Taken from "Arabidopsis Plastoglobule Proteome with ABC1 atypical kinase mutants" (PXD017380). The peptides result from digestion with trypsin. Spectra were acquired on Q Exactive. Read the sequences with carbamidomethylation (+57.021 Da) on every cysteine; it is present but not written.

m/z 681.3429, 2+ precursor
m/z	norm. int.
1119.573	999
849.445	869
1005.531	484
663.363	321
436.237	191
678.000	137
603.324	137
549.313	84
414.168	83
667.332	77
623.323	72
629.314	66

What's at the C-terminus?
R (arginine).

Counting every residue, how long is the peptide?
12 residues long.

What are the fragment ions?
y4 at 436.237, y5 +L at 549.313, y6 +N at 663.363, y7 +W at 849.445, y9 +GV at 1005.531, y10 +N at 1119.573, b4 at 414.168

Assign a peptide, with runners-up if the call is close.
NQNGVWNLFGGR
Conf.: 0.99
Alternatives: nothing close